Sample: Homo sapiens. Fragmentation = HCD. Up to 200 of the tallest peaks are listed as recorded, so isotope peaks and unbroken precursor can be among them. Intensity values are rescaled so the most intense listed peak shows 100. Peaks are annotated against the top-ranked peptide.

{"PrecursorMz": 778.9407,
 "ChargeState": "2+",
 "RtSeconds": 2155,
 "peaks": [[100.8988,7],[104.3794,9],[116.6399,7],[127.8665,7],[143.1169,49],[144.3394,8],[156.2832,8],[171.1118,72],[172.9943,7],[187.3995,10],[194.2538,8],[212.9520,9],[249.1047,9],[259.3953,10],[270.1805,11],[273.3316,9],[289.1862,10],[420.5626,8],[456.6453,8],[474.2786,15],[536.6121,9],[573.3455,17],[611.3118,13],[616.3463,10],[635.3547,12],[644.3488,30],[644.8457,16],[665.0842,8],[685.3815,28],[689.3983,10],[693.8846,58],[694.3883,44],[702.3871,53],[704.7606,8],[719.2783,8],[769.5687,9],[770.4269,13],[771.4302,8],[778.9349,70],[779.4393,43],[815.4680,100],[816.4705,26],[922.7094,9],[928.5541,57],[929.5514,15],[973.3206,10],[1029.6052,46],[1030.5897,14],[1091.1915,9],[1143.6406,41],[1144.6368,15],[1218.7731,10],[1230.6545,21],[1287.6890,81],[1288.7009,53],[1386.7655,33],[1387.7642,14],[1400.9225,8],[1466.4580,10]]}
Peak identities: a2 (143.1169); b2 (171.1118); b3 (270.1805); y4 (474.2786); y5 (573.3455); b7-18 (611.3118); y12-18^2 (635.3547); y12^2 (644.3488); y12^2 isotope (644.8457); y13-17^2 (685.3815); y13^2 (693.8846); y13^2 isotope (694.3883); y6 (702.3871); parent-17^2 (770.4269); parent^2 (778.9349); parent^2 isotope (779.4393); y7 (815.4680); y7 isotope (816.4705); y8 (928.5541); y8 isotope (929.5514); y9 (1029.6052); y10 (1143.6406); y10 isotope (1144.6368); y12 (1287.6890); y12 isotope (1288.7009); y13 (1386.7655); y13 isotope (1387.7642)
Match: AVVGSNTIIEVNGKR (confidence 0.99)
Theoretical neutral mass: 1555.8682 Da | Matched intensity: 78% | Observed mass: 1555.867 Da